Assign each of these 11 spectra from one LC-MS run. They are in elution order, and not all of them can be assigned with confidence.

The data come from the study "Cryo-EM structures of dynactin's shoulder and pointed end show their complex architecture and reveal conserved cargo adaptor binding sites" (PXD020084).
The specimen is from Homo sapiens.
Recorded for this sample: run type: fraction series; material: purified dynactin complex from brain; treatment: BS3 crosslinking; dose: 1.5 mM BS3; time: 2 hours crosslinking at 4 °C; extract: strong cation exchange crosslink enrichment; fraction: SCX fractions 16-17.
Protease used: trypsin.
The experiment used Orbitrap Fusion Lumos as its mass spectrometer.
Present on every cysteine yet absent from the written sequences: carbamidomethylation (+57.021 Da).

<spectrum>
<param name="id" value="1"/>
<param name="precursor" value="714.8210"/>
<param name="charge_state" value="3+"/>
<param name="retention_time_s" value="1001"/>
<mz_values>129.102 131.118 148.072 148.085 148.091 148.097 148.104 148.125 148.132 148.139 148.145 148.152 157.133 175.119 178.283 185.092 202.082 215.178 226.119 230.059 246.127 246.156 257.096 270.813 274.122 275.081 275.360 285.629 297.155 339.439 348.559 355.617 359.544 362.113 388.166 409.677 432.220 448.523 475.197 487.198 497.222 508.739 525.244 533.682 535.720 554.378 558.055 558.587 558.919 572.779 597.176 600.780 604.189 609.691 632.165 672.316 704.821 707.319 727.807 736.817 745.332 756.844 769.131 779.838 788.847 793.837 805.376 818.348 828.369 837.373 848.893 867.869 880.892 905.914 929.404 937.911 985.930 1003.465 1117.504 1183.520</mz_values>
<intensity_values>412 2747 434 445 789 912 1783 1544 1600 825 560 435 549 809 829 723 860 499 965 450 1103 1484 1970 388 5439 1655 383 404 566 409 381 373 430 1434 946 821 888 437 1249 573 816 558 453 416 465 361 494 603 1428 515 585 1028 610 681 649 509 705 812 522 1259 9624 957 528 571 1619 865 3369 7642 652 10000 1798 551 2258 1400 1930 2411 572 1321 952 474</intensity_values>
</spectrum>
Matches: no confident match
Neutral mass: 2141.441 Da

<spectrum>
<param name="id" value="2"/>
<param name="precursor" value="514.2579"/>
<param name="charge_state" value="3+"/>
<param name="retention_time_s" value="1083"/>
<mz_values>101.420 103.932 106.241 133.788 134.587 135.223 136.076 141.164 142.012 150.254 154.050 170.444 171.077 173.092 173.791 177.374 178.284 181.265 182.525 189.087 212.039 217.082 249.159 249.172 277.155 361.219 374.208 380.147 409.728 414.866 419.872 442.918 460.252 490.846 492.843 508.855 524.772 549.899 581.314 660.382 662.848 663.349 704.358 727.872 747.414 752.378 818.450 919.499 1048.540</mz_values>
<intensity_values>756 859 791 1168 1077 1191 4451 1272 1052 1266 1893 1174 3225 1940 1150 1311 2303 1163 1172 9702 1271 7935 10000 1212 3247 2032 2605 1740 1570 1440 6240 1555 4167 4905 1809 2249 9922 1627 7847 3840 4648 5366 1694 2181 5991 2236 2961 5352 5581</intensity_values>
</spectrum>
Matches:
1. SEYIETASGNKVSR [almost certain, 99%]
Error: -0.7 ppm; Matched intensity: 66%; Cleavages seen: 8 of 13; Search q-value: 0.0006; Neutral mass: 1539.752 Da
Ions assigned:
Imm-Y	136.076
int(TA)	173.092
a2	189.087
b2	217.082
int(YI-CO)	249.159
int(YI)	277.155
y3	361.219
y7++	374.208
b3	380.147
y8++	409.728
y9++	460.252
y10++	524.772
y11++	581.314
y6	660.382
y12++	662.848
y12++ isotope	663.349
y7	747.414
y8	818.450
y9	919.499
y10	1048.540

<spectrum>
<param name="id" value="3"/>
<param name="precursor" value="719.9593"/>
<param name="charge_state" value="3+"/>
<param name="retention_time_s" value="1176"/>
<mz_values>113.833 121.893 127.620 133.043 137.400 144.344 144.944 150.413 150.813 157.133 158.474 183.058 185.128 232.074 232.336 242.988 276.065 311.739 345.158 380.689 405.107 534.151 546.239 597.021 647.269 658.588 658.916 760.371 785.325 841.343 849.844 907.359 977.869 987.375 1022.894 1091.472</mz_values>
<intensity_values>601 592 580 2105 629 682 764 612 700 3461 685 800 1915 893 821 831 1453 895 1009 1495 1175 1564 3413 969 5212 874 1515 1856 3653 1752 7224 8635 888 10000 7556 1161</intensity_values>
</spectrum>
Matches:
1. IACDEEFSDSEDEGEGGRR [highly likely, 90%]
Error: +0.4 ppm; Matched intensity: 84%; Cleavages seen: 8 of 18; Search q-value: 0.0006; Neutral mass: 2156.856 Da
Ions assigned:
Imm-C(cam)	133.043
a2	157.133
b2	185.128
int(AC)	232.074
int(CD)	276.065
b3	345.158
y7++	380.689
int(CDE)	405.107
int(CDEE)	534.151
y10++	546.239
y12++	647.269
y17+++	658.588
y17+++ isotope	658.916
y7	760.371
y14++	785.325
y15++	849.844
y16++	907.359
y17++	987.375
y18++	1022.894
y10	1091.472

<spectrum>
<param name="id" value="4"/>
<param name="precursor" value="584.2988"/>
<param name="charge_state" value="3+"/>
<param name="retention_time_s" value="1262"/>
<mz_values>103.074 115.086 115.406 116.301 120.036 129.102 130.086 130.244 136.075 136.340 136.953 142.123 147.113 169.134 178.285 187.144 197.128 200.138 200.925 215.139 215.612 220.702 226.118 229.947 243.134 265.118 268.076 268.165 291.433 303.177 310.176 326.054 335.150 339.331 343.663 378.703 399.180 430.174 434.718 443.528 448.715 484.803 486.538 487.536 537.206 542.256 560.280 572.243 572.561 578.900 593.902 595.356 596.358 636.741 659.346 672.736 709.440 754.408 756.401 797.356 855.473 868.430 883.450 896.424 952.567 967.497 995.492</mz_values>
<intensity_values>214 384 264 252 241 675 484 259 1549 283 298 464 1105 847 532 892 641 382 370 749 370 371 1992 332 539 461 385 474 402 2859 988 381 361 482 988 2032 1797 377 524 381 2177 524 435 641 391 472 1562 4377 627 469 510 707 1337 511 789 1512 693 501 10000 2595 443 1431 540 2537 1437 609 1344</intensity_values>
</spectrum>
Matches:
1. DRDGQPQVVPVAADQR [almost certain, 99%]
Error: -0.7 ppm; Matched intensity: 58%; Cleavages seen: 8 of 15; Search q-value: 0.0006; Neutral mass: 1749.875 Da
Ions assigned:
int(VP-CO)	169.134
int(VP)	197.128
int(QP)	226.118
int(PVA)	268.165
y2	303.177
b6++	335.150
y7++	378.703
b7++	399.180
b8++	448.715
y5	560.280
b5	572.243
y6	659.346
y7	756.401
b7	797.356
y8	855.473
a8	868.430
b8	896.424
a9	967.497
b9	995.492

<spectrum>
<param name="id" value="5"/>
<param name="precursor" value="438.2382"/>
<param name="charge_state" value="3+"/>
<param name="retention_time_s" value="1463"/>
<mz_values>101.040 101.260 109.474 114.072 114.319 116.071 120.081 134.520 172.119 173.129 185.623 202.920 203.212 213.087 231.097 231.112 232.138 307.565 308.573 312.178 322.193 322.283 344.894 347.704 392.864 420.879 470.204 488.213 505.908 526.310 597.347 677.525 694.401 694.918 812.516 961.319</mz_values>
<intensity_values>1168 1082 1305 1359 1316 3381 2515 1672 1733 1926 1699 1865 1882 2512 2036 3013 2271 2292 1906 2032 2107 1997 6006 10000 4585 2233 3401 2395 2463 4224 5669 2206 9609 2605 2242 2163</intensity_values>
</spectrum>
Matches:
1. EQFTLPSVVHR [more likely than not, 70%]
Neutral mass: 1311.693 Da
Ions assigned:
Imm-F	120.081
y2	312.178
y6++	347.704
b4-H2O	488.213
y5	597.347
y6	694.401

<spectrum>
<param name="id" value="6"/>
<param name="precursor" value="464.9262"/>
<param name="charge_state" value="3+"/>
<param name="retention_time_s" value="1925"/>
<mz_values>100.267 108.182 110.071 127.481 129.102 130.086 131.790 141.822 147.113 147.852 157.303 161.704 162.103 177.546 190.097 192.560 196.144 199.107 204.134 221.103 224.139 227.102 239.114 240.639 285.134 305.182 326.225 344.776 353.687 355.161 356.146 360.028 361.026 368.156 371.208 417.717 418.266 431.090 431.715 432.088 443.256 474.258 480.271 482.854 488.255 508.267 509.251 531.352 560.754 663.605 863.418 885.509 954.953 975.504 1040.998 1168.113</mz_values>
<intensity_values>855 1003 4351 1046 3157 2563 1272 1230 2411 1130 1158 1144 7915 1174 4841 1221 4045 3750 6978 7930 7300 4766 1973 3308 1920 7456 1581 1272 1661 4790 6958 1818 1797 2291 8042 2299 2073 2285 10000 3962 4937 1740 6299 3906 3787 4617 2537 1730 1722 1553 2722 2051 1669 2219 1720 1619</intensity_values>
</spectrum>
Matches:
1. KQCTRVTTLTGK [more likely than not, 75%]
Neutral mass: 1391.757 Da
Ions assigned:
y1-H2O	129.102
y1-NH3	130.086
y1	147.113
y2	204.134
y3	305.182
y4	418.266
b8++	488.255
b8	975.504

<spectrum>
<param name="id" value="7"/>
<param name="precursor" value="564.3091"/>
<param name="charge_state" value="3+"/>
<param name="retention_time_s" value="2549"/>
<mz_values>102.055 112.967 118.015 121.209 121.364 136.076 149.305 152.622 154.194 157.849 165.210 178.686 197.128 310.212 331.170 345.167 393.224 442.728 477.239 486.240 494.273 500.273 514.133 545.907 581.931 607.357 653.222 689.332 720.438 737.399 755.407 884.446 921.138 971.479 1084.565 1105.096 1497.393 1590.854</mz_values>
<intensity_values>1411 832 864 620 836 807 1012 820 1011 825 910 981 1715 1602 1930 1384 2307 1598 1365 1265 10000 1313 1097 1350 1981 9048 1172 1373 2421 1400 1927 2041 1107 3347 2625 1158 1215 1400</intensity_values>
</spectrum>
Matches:
1. ELRVEQESLLTAFR [highly likely, 90%]
Error: +0.3 ppm; Matched intensity: 56%; Cleavages seen: 6 of 13; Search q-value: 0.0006; Neutral mass: 1689.905 Da
Ions assigned:
a1	102.055
y3	393.224
b7++	442.728
b8++	486.240
y4	494.273
y5	607.357
y6	720.438
b6-H2O	737.399
b6	755.407
b7	884.446
b8	971.479
b9	1084.565

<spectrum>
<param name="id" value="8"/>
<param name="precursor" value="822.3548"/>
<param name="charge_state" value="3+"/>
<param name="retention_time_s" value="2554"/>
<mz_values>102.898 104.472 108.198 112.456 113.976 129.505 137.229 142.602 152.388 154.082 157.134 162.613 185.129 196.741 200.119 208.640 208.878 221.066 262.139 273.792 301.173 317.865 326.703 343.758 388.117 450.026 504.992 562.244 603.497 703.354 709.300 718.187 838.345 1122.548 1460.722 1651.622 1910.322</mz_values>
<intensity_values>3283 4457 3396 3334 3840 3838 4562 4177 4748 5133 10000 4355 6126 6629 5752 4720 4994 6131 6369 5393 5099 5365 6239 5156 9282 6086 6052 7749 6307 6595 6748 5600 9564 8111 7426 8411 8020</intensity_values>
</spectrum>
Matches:
1. ERYMEEM(+15.99)ADTADAIEM(+15.99)ATLDK [about even, 60%]
Neutral mass: 2464.043 Da
Ions assigned:
y2	262.139
b4-H2O	562.244
b5	709.300
b6	838.345
y10	1122.548

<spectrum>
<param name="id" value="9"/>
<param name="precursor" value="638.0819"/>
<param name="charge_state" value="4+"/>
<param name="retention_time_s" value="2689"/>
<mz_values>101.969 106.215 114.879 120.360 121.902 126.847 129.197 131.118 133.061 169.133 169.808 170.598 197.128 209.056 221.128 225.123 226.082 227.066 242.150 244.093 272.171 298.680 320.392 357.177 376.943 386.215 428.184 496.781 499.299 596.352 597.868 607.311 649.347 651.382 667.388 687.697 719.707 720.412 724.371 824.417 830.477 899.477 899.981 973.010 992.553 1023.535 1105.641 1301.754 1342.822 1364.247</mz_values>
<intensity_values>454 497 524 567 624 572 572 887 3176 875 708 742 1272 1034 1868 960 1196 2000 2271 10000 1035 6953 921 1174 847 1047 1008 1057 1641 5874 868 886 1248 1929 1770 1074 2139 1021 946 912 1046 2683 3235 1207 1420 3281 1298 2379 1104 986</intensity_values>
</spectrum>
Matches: no confident match
Neutral mass: 2548.298 Da

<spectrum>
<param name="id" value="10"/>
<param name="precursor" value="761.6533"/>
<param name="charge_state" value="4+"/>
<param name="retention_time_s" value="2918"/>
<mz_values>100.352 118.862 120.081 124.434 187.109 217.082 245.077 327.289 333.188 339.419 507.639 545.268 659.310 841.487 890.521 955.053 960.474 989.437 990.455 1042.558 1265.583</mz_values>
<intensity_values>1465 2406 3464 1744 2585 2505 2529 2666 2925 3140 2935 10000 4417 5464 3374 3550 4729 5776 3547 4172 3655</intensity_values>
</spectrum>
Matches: unknown
Neutral mass: 3042.584 Da

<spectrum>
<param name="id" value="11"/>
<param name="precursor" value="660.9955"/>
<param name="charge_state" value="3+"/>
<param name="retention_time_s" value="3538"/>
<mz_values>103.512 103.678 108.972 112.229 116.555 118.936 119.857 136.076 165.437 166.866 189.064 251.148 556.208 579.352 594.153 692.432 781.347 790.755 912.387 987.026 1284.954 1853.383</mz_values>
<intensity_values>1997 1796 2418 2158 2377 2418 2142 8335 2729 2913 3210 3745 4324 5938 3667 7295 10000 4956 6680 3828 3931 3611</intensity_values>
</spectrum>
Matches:
1. IHATDQDMYDVLTFALK [highly likely, 90%]
Error: -0.8 ppm; Matched intensity: 46%; Cleavages seen: 5 of 16; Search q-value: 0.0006; Neutral mass: 1979.965 Da
Ions assigned:
Imm-Y	136.076
b2	251.148
y5	579.352
y6	692.432
b7	781.347
b8	912.387